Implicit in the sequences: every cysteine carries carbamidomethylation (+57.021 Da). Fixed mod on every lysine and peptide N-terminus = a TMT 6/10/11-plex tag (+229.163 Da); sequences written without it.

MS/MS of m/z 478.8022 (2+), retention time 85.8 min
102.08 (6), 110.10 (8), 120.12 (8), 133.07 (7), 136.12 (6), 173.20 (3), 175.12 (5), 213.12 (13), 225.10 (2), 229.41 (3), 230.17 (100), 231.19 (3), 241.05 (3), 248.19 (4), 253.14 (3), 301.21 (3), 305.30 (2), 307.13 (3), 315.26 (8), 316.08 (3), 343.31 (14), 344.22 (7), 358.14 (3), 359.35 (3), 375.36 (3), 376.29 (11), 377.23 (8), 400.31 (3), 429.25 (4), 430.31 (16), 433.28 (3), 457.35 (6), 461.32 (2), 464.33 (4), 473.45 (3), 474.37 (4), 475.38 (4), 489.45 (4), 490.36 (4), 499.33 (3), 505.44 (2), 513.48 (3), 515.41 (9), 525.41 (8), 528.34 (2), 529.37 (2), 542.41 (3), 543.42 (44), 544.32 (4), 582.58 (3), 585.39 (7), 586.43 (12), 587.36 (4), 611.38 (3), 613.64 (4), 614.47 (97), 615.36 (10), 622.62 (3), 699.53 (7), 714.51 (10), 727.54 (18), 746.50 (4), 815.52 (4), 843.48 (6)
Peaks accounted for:
y2	230.17
y6 or b4	614.47
b3	543.42
b5	727.54
b2	430.31
b1 or y3	343.31
y2-NH3	213.12
a4	586.43
a3	515.41
b3-H2O	525.41
a1	315.26
y1	133.07
a5	699.53
b3 isotope	544.32
Suggested sequence: ISLAIPN (0.95)
Calculated monoisotopic mass: 955.5905 Da
Precursor mass error: -0.7 ppm
Explained intensity: 63%
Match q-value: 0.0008
Protein: BRISC complex subunit Abraxas 2 (ABRAXAS2, Q15018)
Cleavage: one end was not made by the enzyme
Residues whose order the peaks leave open: I1-S2, A4-I5

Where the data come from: Sampled organism(s): Homo sapiens. Enzyme used for proteolysis: trypsin. Precursors were fragmented using HCD; instrument: Orbitrap Fusion. Expect fragment mass errors of up to 0.5 m/z.